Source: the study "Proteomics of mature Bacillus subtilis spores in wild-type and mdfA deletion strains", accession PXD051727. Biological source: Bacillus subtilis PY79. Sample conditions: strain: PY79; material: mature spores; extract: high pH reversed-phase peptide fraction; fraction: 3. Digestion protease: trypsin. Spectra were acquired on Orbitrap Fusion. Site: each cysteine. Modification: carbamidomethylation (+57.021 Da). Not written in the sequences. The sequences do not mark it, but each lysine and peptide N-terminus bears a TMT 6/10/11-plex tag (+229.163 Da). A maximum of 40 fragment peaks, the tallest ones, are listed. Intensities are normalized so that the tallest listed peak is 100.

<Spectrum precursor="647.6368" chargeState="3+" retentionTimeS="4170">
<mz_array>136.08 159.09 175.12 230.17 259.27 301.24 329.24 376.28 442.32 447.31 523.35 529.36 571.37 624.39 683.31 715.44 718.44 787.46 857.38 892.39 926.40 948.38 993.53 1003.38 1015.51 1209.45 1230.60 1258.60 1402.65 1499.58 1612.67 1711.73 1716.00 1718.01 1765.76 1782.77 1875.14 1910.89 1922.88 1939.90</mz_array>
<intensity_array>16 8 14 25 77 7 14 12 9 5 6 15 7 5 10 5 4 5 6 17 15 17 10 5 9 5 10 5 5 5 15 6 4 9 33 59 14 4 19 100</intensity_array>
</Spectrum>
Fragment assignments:
175.12,y1
683.31,y6
926.40,y8
1499.58,y12
1612.67,y13
329.24,b1
442.32,b2
529.36,b3
715.44,b4
1015.51,b6
1258.60,b8
1402.65,b10
1209.45,y10-NH3
301.24,a1
1230.60,a8
136.08,Y immonium
159.09,W immonium
230.17,intact tag
ID: VISWYDNESGYSNR + a sodium ion in place of a proton (+21.982 Da) (site open), 90%
From protein: Glyceraldehyde-3-phosphate dehydrogenase 1 (gapA, P09124) | Location: 309-322 | Organism: Bacillus subtilis | Precursor neutral mass: 1939.889 Da